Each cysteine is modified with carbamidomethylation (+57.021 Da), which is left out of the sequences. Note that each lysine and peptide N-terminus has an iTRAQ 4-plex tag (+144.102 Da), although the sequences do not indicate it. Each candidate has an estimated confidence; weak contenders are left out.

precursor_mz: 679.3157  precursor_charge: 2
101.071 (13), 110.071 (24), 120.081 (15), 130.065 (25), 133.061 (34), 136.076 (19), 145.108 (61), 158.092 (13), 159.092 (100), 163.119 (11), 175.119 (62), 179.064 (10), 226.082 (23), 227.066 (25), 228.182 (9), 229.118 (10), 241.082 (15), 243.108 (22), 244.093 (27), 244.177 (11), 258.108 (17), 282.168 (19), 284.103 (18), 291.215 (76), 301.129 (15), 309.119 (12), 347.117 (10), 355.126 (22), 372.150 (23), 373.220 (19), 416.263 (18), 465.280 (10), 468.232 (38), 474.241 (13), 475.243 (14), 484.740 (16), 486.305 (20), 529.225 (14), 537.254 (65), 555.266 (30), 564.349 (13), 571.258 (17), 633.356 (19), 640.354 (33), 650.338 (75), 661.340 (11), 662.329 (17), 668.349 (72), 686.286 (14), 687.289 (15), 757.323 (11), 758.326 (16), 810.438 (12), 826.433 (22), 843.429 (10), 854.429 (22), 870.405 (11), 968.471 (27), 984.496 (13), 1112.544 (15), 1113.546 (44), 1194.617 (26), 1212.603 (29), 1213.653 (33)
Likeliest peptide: HGESLWNQEN
ID confidence: firm
Modifications: only the fixed ones
Elemental formula: C55[13C]3H84N17[15N]O20
Precursor error: -0.9 ppm
Bonds covered: 7 of 9
Source protein: Phosphoglycerate mutase 2 (Pgam2, O70250)
Protein positions: 11-20
Protein's organism: Mus musculus
Neutral mass: 1356.617 Da
Specificity: one end was not made by the enzyme
Order not shown by the fragments: G2-E3, Q8-E9
Identified fragments: imm. Q 101.071; imm. H 110.071; y(1) 133.061; cleaved tag 145.108; imm. W 159.092; y(2)-18 244.093; b(1) 282.168; y(3)-18 372.150; b(3) 468.232; b(7)^2+ 484.740; b(4)-18 537.254; b(4) 555.266; a(5) 640.354; b(5)-18 650.338; b(5) 668.349; a(6) 826.433; b(6) 854.429; b(7) 968.471

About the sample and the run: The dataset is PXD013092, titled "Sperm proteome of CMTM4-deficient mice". Organism of origin: Mus musculus. Conditions of this sample: material: sperm; itraq mix: Cmtm4 knockout and wild type. Digestion enzyme: trypsin. Acquired on Q Exactive.